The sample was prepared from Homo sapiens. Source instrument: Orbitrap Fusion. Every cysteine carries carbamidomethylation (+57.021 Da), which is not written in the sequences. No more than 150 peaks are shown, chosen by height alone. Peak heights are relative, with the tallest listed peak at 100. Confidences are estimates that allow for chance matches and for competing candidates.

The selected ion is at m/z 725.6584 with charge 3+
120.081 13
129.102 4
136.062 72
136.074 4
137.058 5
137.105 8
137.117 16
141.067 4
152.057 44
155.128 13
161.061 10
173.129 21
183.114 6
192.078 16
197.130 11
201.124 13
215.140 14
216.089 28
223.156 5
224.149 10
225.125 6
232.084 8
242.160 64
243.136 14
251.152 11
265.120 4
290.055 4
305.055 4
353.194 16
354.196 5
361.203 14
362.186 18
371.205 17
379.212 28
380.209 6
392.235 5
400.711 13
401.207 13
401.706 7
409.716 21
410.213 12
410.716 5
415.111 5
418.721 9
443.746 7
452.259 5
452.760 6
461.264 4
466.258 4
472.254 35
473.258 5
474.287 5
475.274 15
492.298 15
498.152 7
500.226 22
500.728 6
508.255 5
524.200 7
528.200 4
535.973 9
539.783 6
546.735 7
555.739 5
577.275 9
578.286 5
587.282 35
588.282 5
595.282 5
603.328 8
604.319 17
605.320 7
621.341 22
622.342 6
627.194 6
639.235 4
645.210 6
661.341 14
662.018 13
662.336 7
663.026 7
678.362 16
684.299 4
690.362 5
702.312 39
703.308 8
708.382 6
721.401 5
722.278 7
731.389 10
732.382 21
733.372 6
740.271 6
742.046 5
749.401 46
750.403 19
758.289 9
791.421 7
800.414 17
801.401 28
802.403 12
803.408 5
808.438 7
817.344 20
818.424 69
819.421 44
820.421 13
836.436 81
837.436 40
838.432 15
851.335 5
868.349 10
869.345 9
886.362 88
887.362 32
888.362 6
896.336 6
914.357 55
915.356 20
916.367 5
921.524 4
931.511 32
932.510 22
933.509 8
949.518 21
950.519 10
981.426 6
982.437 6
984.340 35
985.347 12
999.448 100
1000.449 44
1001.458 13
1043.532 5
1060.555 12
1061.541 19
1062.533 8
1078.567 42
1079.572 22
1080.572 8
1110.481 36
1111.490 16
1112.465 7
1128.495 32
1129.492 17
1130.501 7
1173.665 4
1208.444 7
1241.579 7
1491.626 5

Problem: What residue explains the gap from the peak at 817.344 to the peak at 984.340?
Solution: Observed difference: 166.996. Matching residue: serine (S) with phosphorylation. Residue mass: 166.998.

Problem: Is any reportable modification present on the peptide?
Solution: Yes, it carries phosphorylation on S12 and a heavy SILAC label on K19.

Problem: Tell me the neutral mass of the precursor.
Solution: Applying (m/z − 1.00728) × 3 yields 2173.953 Da.

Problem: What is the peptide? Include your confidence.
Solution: QLHLEGASLELS(+79.97)DDDTESK(+8.01) 99%

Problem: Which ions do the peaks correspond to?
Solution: 137.117 y1-H2O, 155.128 y1, 173.129 SL-CO internal, 183.114 SL-H2O internal, 201.124 SL internal, 215.140 LE-CO internal, 223.156 LH-CO internal, 224.149 y2-H2O, 225.125 b2-NH3, 242.160 y2, 243.136 LE internal, 251.152 LH internal, 353.194 y3-H2O, 354.196 y3-H2O iso1, 361.203 b3-H2O, 362.186 b3-NH3, 371.205 y3, 379.212 b3, 380.209 b3 iso1, 401.207 ASLE internal, 409.716 b8-H2O++, 410.213 b8-H2O++ iso1, 410.716 b8-H2O++ iso2, 418.721 b8++, 466.258 b9-H2O++, 472.254 y4, 473.258 y4 iso1, 474.287 b4-H2O, 492.298 b4, 500.226 y9-H3PO4++, 500.728 y9-H3PO4++ iso1, 539.783 b10++, 587.282 y5, 588.282 y5 iso1, 603.328 b5-H2O, 604.319 b5-NH3, 605.320 b5-NH3 iso1, 621.341 b5, 622.342 b5 iso1, 661.341 b6-NH3, 662.336 b6-NH3 iso1, 678.362 b6, 684.299 y6-H2O, 702.312 y6, 703.308 y6 iso1, 721.401 a7, 731.389 b7-H2O, 732.382 b7-NH3, 749.401 b7, 750.403 b7 iso1, 808.438 a8, 817.344 y7, 818.424 b8-H2O, 819.421 b8-H2O iso1, 820.421 b8-H2O iso2, 836.436 b8, 837.436 b8 iso1, 838.432 b8 iso2, 886.362 y8-H3PO4, 887.362 y8-H3PO4 iso1, 888.362 y8-H3PO4 iso2, 921.524 a9, 931.511 b9-H2O, 932.510 b9-H2O iso1, 933.509 b9-H2O iso2, 949.518 b9, 950.519 b9 iso1, 984.340 y8, 985.347 y8 iso1, 999.448 y9-H3PO4, 1000.449 y9-H3PO4 iso1, 1001.458 y9-H3PO4 iso2, 1060.555 b10-H2O, 1061.541 b10-NH3, 1062.533 b10-NH3 iso1, 1078.567 b10, 1079.572 b10 iso1, 1080.572 b10 iso2, 1128.495 y10-H3PO4, 1129.492 y10-H3PO4 iso1, 1130.501 y10-H3PO4 iso2, 1208.444 y10-H2O, 1241.579 y11-H3PO4

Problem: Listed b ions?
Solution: b3, b4, b5, b6, b7, b8, b9 and b10.

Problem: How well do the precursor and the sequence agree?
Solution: Against the calculated m/z of 725.6575, the error is +1.2 ppm.